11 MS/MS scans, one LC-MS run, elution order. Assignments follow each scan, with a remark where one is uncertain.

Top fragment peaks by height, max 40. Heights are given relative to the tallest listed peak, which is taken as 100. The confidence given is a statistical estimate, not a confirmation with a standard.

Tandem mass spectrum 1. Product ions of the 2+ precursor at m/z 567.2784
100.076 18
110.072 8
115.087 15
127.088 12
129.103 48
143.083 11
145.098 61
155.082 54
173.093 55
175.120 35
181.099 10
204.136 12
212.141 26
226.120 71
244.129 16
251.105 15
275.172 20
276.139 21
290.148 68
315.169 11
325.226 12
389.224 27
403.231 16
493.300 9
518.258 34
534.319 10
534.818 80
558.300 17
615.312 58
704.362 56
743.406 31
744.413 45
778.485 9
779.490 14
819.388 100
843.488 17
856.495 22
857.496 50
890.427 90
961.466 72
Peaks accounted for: 204.136 (y2 +GK); 275.172 (y3 +A); 403.231 (y4 +Q); 518.258 (y5 +D); 704.362 (y7 +SV); 819.388 (y8 +D); 890.427 (y9 +A); 961.466 (y10 +A); 173.093 (b2 +AT); 244.129 (b3 +A); 315.169 (b4 +A); 129.103 (y1-H2O); 155.082 (b2-H2O); 226.120 (b3-H2O); 145.098 (a2); 115.087 (AA-CO internal); 143.083 (AA internal)
Proposed peptide: ATAADSVDQAGK (high)
Bonds covered: 8 of 11
From protein: Capsular polysaccharide biosynthesis protein (DEACI_2067, A0A8S0X1I8)
Another precursor seems to contribute: M[+15.9949]KIKPLDDR [z=2] - 175.120 (y1); 276.139 (b2); 290.148 (y2); 389.224 (b3); 615.312 (y5); 743.406 (y6); 856.495 (y7)

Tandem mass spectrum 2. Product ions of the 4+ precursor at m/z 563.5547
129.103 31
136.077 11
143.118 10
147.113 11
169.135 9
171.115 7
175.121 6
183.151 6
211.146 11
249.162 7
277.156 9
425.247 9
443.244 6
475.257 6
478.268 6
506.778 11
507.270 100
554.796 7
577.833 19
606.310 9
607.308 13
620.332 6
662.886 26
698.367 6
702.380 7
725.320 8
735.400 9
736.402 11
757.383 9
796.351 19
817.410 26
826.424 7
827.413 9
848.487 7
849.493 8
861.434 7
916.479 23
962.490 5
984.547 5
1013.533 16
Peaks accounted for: 147.113 (y1 +K); 620.332 (y6); 757.383 (y7 +H); 443.244 (y8^2 +K); 984.547 (y9 +V); 577.833 (y11^2 +AV); 662.886 (y13^2 +GL); 702.380 (b21^3); 129.103 (y1-H2O); 725.320 (b7-H2O); 796.351 (b8-H2O)
Proposed peptide: EPESGKDALGLAVVKHSGETVK (fairly high)
Bonds covered: 7 of 21
From protein: CRISPR-associated protein Cas10/Cmr2, subtype III-B (DEACI_0433, A0A8S0XCT3)

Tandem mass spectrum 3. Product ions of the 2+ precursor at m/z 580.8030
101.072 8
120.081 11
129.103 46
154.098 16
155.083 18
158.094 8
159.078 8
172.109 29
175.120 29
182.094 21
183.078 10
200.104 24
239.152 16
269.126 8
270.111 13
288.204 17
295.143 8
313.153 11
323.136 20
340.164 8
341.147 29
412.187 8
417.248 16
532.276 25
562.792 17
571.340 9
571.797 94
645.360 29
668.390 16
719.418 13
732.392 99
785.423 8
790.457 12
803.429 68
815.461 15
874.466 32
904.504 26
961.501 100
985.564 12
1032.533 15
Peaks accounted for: 175.120 (y1 +R); 288.204 (y2 +I); 417.248 (y3 +E); 532.276 (y4 +D); 645.360 (y5 +L); 732.392 (y6 +S); 803.429 (y7 +A); 874.466 (y8 +A); 961.501 (y9 +S); 1032.533 (y10 +A); 200.104 (b2 +QA); 158.094 (y1-NH3); 785.423 (y7-H2O); 182.094 (b2-H2O); 183.078 (b2-NH3); 269.126 (b3-H2O); 270.111 (b3-NH3); 340.164 (b4-H2O); 341.147 (b4-NH3); 412.187 (b5-NH3); 101.072 (a1); 172.109 (a2); 571.797 (parent-H2O^2); 159.078 (AS internal)
Proposed peptide: QASAASLDEIR (high)
Bonds covered: 10 of 10
From protein: Small acid-soluble spore protein, alpha/beta-type, conserved site (DEACI_0550, A0A8S0W237)
Another precursor seems to contribute: VRNAGAVFLGR [z=2] - 668.390 (b7); 719.418 (y7); 790.457 (y8); 815.461 (b8); 904.504 (y9); 985.564 (b10)

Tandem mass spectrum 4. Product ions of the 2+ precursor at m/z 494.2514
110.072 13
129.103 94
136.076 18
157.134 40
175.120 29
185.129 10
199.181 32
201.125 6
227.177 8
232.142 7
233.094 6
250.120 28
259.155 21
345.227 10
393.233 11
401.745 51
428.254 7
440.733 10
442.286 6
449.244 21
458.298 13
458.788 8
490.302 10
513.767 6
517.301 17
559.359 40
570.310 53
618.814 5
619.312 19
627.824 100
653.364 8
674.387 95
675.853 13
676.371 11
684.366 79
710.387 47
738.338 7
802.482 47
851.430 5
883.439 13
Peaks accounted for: 175.120 (y1 +R); 490.302 (y4 +TLT); 653.364 (y5 +Y); 710.387 (y6 +G); 250.120 (a2); 136.076 (Imm-Y)
Proposed peptide: NYGYTLTR (fairly high)
Bonds covered: 4 of 7
From protein: Aminotransferase (DEACI_0361, A0A8S0XCI3)
Another precursor seems to contribute: ALKDTLLGR [z=2] - 185.129 (b2); 232.142 (y2); 345.227 (y3); 428.254 (b4); 559.359 (y5); 674.387 (y6); 802.482 (y7)

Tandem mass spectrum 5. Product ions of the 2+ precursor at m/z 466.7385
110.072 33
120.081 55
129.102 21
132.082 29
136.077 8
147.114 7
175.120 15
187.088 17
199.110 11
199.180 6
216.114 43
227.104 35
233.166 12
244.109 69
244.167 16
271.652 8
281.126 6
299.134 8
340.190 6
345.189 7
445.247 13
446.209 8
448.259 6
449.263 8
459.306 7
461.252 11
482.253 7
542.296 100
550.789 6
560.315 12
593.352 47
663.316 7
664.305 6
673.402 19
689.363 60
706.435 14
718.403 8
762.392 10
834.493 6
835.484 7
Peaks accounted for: 147.114 (y1 +K); 244.167 (y2 +P); 445.247 (y4 +SN); 542.296 (y5 +P); 271.652 (y5^2); 689.363 (y6 +F); 345.189 (y6^2); 244.109 (b2 +GW); 129.102 (y1-H2O); 216.114 (a2); 281.126 (PSN-H2O internal); 299.134 (PSN internal); 446.209 (FPSN internal); 120.081 (Imm-F)
Proposed peptide: GWFPSNPK (high)
Bonds covered: 5 of 7
From protein: DUF4491 family protein (DEACI_2013, A0A8S0Y3N1)

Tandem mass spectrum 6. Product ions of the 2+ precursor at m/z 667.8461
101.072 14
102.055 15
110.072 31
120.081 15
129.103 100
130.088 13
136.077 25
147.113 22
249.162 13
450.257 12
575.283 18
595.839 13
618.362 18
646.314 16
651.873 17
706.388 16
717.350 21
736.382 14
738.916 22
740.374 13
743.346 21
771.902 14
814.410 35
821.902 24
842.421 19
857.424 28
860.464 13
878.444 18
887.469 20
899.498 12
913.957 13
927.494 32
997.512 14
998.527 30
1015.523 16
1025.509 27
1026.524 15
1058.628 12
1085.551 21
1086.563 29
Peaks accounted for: 878.444 (b8); 1025.509 (b9 +F); 1086.563 (y9-H2O); 102.055 (a1); 997.512 (a9); 120.081 (Imm-F); 136.077 (Imm-Y)
Proposed peptide: ETFRTTAAFKY (low)
Another precursor seems to contribute: AEALRSEGLAQADAAKAQGLAAAEAER [z=4] - 646.314 (y6); 717.350 (y7); 814.410 (b8); 927.494 (b9); 998.527 (b10); 1015.523 (y10)

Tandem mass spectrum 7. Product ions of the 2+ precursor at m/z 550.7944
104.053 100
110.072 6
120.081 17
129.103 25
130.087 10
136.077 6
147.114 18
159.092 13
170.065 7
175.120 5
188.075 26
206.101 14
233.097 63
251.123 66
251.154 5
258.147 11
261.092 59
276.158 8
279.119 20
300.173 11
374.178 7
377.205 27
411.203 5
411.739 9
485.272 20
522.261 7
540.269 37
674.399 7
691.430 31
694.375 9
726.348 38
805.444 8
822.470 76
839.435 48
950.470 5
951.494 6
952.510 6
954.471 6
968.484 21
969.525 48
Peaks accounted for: 147.114 (y1 +K); 691.430 (y5); 822.470 (y6 +M); 411.739 (y6^2); 485.272 (y7^2 +F); 279.119 (b2 +MF); 954.471 (b7); 129.103 (y1-H2O); 130.087 (y1-NH3); 258.147 (y2-NH3); 674.399 (y5-NH3); 805.444 (y6-NH3); 952.510 (y7-NH3); 251.123 (a2); 104.053 (Imm-M); 120.081 (Imm-F)
Proposed peptide: MFMFRLQK (high)
Bonds covered: 4 of 7
From protein: Adenylyl-sulfate reductase (DEACI_0465, A0A8S0XAH9)
Another precursor seems to contribute: MELWYTEK [z=2] - 261.092 (b2); 276.158 (y2); 374.178 (b3); 377.205 (y3); 540.269 (y4); 726.348 (y5); 839.435 (y6); 968.484 (y7)

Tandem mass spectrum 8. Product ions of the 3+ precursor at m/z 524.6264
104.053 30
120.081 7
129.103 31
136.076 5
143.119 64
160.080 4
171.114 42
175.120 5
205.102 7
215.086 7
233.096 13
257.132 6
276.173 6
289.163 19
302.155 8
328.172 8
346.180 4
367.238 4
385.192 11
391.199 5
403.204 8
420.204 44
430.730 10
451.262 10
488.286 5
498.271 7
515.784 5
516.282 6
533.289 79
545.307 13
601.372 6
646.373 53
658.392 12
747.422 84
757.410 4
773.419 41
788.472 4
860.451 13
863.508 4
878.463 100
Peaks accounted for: 129.103 (y1-H2O); 120.081 (Imm-F)
Proposed peptide: NGEPGIVFLDRLNK (low)
Another precursor seems to contribute: AVMTLLMGGR [z=2] - 171.114 (b2); 175.120 (y1); 289.163 (y3); 302.155 (b3); 403.204 (b4); 420.204 (y4); 516.282 (b5); 533.289 (y5); 646.373 (y6); 747.422 (y7); 878.463 (y8)

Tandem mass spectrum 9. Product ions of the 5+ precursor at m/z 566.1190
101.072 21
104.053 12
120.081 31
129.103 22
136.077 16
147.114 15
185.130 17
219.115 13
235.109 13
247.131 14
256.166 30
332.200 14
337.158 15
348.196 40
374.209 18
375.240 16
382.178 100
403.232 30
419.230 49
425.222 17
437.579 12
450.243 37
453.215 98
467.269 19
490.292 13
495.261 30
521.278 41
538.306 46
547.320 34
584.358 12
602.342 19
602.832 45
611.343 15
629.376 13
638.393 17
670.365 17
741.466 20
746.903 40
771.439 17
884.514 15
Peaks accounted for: 147.114 (y1 +K); 638.393 (y6); 490.292 (y9^2 +PLM); 547.320 (y11^2 +GG); 611.343 (y12^2 +Q); 746.903 (b14^2); 129.103 (y1-H2O); 602.832 (y12-NH3^2); 495.261 (b9-H2O^2); 256.166 (IAA internal); 332.200 (AIF internal); 101.072 (Imm-Q); 104.053 (Imm-M); 120.081 (Imm-F)
Proposed peptide: ADHAQKIDKAIFPGIQGGPLMHVIAAK (low)

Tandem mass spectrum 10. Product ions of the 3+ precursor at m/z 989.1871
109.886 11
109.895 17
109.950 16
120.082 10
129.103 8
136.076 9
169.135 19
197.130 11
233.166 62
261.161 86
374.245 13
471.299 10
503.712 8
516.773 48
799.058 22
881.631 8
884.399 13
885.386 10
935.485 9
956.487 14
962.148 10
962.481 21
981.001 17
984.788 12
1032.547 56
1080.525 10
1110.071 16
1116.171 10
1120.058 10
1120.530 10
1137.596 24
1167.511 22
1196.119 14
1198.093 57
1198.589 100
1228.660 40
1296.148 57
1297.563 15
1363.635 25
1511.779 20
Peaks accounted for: 935.485 (y8); 1032.547 (y9 +P); 516.773 (y9^2); 1228.660 (y11 +PV); 1511.779 (y14 +PAD); 1198.093 (y22^2); 1296.148 (y24^2 +PV); 261.161 (b2 +FI); 374.245 (b3 +I); 471.299 (b4 +P); 1196.119 (b23-H2O^2); 233.166 (a2); 169.135 (PV-CO internal); 197.130 (PV internal); 120.082 (Imm-F); 1198.589 (y22^2 13C)
Proposed peptide: FIIPVPNGFTETHPADPVPPGQPHPFR via the M+1 peak (fairly high)
Bonds covered: 8 of 26

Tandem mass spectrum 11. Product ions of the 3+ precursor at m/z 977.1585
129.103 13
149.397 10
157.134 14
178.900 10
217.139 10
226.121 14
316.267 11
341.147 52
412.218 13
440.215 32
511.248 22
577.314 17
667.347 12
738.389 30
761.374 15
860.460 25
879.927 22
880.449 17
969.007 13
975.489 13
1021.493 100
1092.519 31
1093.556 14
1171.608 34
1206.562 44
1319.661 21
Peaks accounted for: 577.314 (y5); 1021.493 (y9); 511.248 (y9^2); 1092.519 (y10 +A); 1206.562 (y11 +N); 1319.661 (y12 +L); 879.927 (y16^2); 761.374 (b7); 860.460 (b8 +V); 975.489 (b9 +D); 1171.608 (b11 +PV); 969.007 (y18-H2O^2); 157.134 (a2); 226.121 (PQ internal); 341.147 (PQD internal); 440.215 (VPQD internal); 667.347 (PQDVLN internal)
Proposed peptide: ALLDQGYVDPVPQDVLNAPTMDTMLGR (fairly high)
Bonds covered: 9 of 26
From protein: C-terminal-processing peptidase S41A (DEACI_0225, A0A8S0W684)

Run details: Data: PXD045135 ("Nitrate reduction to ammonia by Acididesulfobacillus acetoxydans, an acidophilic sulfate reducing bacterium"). Sample origin: Acididesulfobacillus acetoxydans. Recorded for this sample: strain: DSM 29876; material: cells; medium: anoxic basal medium with glycerol and yeast extract; time: mid-exponential phase; treatment: sulfate as electron acceptor (20 mM sulfate). Digestion of the proteins employed trypsin. Acquisition: HCD on Orbitrap Exploris 480.